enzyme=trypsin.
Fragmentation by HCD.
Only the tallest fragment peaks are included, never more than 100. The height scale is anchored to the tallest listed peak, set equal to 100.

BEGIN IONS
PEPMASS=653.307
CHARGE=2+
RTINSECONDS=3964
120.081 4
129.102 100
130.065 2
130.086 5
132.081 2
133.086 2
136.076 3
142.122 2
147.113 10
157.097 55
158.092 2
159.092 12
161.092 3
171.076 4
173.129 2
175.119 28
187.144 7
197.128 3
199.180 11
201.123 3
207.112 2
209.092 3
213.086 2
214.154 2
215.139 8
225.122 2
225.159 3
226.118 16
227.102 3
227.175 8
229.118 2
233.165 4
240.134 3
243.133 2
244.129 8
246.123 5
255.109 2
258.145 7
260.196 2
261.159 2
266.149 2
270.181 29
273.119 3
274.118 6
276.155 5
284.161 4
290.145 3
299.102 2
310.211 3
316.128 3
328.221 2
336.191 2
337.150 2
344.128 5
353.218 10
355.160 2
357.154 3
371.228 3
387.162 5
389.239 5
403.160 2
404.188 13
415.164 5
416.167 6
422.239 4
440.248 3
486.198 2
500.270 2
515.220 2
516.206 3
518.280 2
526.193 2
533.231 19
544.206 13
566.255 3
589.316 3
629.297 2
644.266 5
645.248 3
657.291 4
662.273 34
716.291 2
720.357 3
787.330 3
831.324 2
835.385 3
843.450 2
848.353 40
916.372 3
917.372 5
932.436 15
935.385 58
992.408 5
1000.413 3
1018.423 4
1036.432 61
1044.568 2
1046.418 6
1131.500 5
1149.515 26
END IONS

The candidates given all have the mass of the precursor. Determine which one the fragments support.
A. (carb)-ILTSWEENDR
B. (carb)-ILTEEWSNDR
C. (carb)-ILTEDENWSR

Candidate A. Match counts for b and y ions: 13 for A, 11 for B and 9 for C.

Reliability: 99%
Labelled peaks: 129.102 [a1+]; 157.097 [b1+]; 158.092 [y1-NH3+]; 159.092 [immonium W]; 175.119 [y1+]; 187.144 [internal LT-CO]; 197.128 [internal LT-H2O]; 215.139 [internal LT]; 246.123 [internal SW-CO]; 270.181 [b2+]; 273.119 [y2-NH3+]; 274.118 [internal SW]; 290.145 [y2+]; 316.128 [internal WE]; 353.218 [b3-H2O+]; 371.228 [b3+]; 387.162 [y3-NH3+]; 403.160 [internal SWE]; 404.188 [y3+]; 416.167 [y6-NH3++]; 440.248 [b4-H2O+]; 515.220 [y4-H2O+]; 516.206 [y4-NH3+]; 533.231 [y4+]; 566.255 [y9-H2O++]; 644.266 [y5-H2O+]; 645.248 [y5-NH3+]; 662.273 [y5+]; 831.324 [y6-NH3+]; 848.353 [y6+]; 917.372 [y7-H2O+]; 935.385 [y7+]; 1018.423 [y8-H2O+]; 1036.432 [y8+]; 1131.500 [b9+]; 1149.515 [y9+]